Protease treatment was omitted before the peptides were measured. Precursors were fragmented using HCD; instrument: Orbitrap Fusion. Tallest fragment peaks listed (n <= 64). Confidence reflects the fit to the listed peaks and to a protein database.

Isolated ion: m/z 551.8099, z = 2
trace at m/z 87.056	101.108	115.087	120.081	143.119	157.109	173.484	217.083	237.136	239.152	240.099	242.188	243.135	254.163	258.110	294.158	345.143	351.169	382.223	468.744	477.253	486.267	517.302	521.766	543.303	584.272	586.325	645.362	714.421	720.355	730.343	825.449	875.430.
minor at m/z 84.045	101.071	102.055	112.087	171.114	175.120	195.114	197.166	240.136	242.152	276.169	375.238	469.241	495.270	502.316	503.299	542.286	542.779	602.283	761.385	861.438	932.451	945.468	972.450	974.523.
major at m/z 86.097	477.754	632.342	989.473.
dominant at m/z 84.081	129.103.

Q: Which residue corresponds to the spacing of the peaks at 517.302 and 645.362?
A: It works out to 128.060, which fits glutamine (Q) (residue mass 128.059).

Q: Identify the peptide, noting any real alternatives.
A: KLSEQKEQL
Match confidence: 0.99

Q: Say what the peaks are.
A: 517.302 is y4, 645.362 is y5 +Q, 861.438 is y7 +SE, 974.523 is y8 +L, 242.188 is b2 +KL, 586.325 is b5 +SEQ, 714.421 is b6 +K, 486.267 is b8++ +EQ, 242.152 is y2-H2O, 243.135 is y2-NH3, 825.449 is b7-H2O, 477.754 is b8-NH3++, 101.108 is a1, 543.303 is p-NH3++, 345.143 is internal SEQ, 84.045 is imm(E-H2O), 84.081 is imm(K-NH3), 86.097 is imm(L/I), 101.071 is imm(Q), 102.055 is imm(E)

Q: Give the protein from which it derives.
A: Alpha-catulin (CTNNAL1, Q9UBT7), residues 439 to 447.